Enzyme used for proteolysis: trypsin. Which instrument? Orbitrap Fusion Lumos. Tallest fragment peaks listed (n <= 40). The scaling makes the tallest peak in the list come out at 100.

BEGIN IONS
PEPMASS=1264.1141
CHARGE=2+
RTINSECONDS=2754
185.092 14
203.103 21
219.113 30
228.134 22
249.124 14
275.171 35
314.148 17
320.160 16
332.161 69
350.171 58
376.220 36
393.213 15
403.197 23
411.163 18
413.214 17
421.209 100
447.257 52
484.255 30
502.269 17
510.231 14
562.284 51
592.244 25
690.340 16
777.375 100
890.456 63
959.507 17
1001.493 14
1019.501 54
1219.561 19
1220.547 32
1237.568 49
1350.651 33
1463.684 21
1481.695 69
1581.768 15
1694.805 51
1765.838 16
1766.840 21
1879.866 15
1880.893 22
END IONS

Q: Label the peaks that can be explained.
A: 185.092 is b2-18, 203.103 is b2, 219.113 is int FA, 228.134 is int VQ, 249.124 is int TF, 275.171 is y3, 314.148 is int QNA, 320.160 is int TFA, 332.161 is b3-18, 350.171 is b3, 376.220 is y4, 393.213 is a4, 403.197 is b4-18, 413.214 is int AVQN, 421.209 is b4, 447.257 is y5, 502.269 is b5-18, 562.284 is y6, 592.244 is int MIW[Dioxidation]E, 690.340 is y7, 777.375 is y8, 890.456 is y9, 1001.493 is y10-18, 1019.501 is y10, 1219.561 is y11-18, 1220.547 is y11-17, 1237.568 is y11, 1350.651 is y12, 1463.684 is y13-18, 1481.695 is y13, 1694.805 is y16, 1765.838 is y17, 1766.840 is y17 M+1

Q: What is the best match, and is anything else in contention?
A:
#1 TTFAVQNAGGVMIW[Dioxidation]ELSQDATGAK: 0.90

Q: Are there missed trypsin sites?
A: The peptide contains none.

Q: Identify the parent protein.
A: chitinase (Fjoh_4175, A5FC89), residues 285 to 308.